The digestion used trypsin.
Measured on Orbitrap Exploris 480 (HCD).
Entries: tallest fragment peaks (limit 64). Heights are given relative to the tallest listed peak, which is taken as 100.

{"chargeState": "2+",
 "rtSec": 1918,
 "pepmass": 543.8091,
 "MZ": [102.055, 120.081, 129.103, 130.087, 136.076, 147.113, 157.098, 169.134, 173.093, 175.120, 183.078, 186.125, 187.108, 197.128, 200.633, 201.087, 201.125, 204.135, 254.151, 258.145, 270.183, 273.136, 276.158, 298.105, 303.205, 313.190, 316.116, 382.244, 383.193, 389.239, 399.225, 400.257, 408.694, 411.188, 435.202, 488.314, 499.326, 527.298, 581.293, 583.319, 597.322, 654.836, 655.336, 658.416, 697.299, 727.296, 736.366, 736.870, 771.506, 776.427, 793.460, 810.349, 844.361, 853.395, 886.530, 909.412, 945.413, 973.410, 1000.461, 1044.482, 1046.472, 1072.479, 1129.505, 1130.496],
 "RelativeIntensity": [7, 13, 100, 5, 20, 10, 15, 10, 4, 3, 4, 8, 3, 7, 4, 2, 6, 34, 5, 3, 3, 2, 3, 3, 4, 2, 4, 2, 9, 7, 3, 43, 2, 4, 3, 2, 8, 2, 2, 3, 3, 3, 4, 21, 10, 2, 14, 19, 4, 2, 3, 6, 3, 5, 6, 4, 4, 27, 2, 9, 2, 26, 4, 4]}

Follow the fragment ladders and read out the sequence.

The 2+ precursor ion, m/z 543.8091, has neutral mass 1085.604 Da.

y ladder as read from the C-terminus, with water plus a proton (19.018) as the base:
y1 147.113: +128.095 = K
y2 276.158: +129.045 = E
y3 389.239: +113.081 = L/I
y4 488.314: +99.075 = V
y6 658.416: +170.102 = a gap that may be A + V, or G + L/I (this step gives no order)
y7 771.506: +113.090 = L/I
y8 886.530: +115.024 = D
End of the y ladder to MH+: 200.08 = a gap that may be A + E, or C + P (this step gives no order)

b ions: N-terminus first, starting mass one proton (1.007):
b2 201.087: +200.080 = a gap that may be A + E, or C + P (this step gives no order)
b3 316.116: +115.029 = D

Reading, N- to C-terminus: <200.080>DL<170.102>VLEK (unresolved stretches are given as masses). Leu and Ile weigh the same, so both are written L.

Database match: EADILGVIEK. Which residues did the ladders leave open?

200.080 = EA (calculated 200.080)
170.102 = LG (calculated 170.106)
Whole peptide: calculated 1085.597 Da, measured 1085.604.

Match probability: 99%
Peak assignments: 102.055 -> a1, 129.103 -> y1-H2O, 130.087 -> y1-NH3, 147.113 -> y1, 173.093 -> a2, 183.078 -> b2-H2O, 201.087 -> b2, 258.145 -> y2-H2O, 276.158 -> y2, 298.105 -> b3-H2O, 316.116 -> b3, 389.239 -> y3, 411.188 -> b4-H2O, 488.314 -> y4, 581.293 -> b6-H2O, 658.416 -> y6, 771.506 -> y7, 793.460 -> b8-H2O, 886.530 -> y8